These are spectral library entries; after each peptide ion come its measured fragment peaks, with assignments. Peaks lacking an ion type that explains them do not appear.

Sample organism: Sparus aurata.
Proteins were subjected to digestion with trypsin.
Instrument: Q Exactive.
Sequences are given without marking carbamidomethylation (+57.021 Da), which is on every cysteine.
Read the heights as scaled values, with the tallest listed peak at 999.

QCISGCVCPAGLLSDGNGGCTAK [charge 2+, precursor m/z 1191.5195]
218.148 53 y2+
261.100 57 a2+
271.084 87 b2-H2O+
272.068 176 b2-NH3+
289.094 325 b2+
305.089 73 internal SGC
319.195 75 y3+
329.125 63 internal CPA
357.157 88 internal VCP
384.168 64 b3-H2O+
385.150 226 b3-NH3+
402.177 209 b3+
472.183 139 b4-NH3+
528.224 54 b5-H2O+
529.204 97 b5-NH3+
536.246 58 y5+
546.232 163 b5+
593.266 210 y6+
689.235 141 b6-NH3+
706.258 105 b6+
764.330 652 y8+
805.330 107 b7+
879.358 206 y9+
947.348 93 b8-H2O+
949.362 61 y10-NH3+
966.388 585 y10+
1079.470 376 y11+
1182.507 212 prec-H2O++
1249.575 396 y13+
1320.615 107 y14+
1399.646 85 y15-H2O+
1417.664 999 y15+
1560.666 115 y16-NH3+
1577.694 501 y16+
1600.682 55 b15-H2O+
1676.761 108 y17+
1677.763 134 y17+ isotope
1893.801 183 y19+
1980.843 162 y20+
Confidence: 99%

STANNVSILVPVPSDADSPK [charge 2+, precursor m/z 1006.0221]
147.112 88 y1+
171.075 39 b2-H2O+
197.127 66 internal VP
229.093 39 internal NN
244.165 68 y2+
328.161 41 internal NNV
331.197 59 y3+
374.166 42 b4+
471.183 70 b5-NH3+
488.207 54 b5+
499.249 38 y5-H2O+
517.259 49 y5+
570.252 97 b6-NH3+
573.215 85 internal PSDADS
587.277 120 b6+
769.385 49 b8-H2O+
798.361 62 y8-H2O+
816.369 464 y8+
882.465 42 b9-H2O+
883.452 64 b9-NH3+
915.438 182 y9+
994.482 83 y10-H2O+
1012.490 999 y10+
1111.558 282 y11+
1224.646 244 y12+
1337.723 58 y13+
1424.760 261 y14+
Confidence: 99%

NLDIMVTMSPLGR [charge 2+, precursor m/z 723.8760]
104.053 76 imm. M
143.117 33 internal LG-CO
171.112 33 internal LG
175.118 102 y1+
183.112 127 internal VT-H2O
183.148 38 internal PL-CO
185.091 36 internal SP
200.138 662 a2+
201.122 90 internal VT
211.107 204 b2-NH3+
211.143 29 internal PL
228.133 999 b2+
229.117 108 internal LD
232.139 38 y2+
245.131 39 internal IM
325.149 57 b3-H2O+
326.133 82 b3-NH3+
342.200 40 internal LDI
343.159 736 b3+
360.156 78 internal DIM
425.248 96 y4-NH3+
428.248 69 a4+
439.216 28 b4-NH3+
442.275 228 y4+
456.243 185 b4+
512.279 36 y5-NH3+
529.307 271 y5+
587.283 63 b5+
660.346 246 y6+
686.350 34 b6+
761.393 834 y7+
860.461 656 y8+
991.500 850 y9+
1104.584 266 y10+
1219.611 393 y11+
Confidence: 99%